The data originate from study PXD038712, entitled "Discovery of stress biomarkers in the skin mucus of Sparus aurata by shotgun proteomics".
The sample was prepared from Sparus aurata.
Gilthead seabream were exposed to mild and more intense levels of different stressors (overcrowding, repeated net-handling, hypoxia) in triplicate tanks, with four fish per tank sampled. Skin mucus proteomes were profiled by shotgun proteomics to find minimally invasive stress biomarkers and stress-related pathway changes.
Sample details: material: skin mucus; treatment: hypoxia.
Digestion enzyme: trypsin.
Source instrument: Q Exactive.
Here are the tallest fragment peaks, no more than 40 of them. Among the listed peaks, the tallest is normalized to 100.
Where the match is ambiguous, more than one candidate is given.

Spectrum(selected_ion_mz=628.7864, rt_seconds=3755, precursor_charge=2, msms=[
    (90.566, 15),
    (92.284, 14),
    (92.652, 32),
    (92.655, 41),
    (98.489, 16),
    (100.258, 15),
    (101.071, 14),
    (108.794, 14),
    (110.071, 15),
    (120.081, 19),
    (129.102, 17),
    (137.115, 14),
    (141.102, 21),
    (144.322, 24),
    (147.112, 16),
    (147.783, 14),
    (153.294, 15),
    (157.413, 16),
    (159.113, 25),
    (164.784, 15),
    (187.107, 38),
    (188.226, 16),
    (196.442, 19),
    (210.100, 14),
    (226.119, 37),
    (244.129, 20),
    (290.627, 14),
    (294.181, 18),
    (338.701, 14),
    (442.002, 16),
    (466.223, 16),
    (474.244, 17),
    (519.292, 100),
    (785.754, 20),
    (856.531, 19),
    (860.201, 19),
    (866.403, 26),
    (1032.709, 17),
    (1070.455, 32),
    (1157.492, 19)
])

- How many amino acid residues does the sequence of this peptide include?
  Residue count: 12.

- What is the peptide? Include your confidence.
    VSGM(+15.99)SEMPGAFK [90%]
  VSGMSEM(+15.99)PGAFK [10%]
Positional isomers that this scan does not fully resolve.

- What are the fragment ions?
  120.08 imm. F; 129.10 y1-H2O; 147.11 y1; 159.11 a2; 187.11 b2; 226.12 b3-H2O; 244.13 b3; 294.18 y2; 519.29 y5; 866.40 y8; 1070.46 y10; 1157.49 y11

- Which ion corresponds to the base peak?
  The ion y5 accounts for m/z 519.292: the last 5 residues (PGAFK), charge 1+.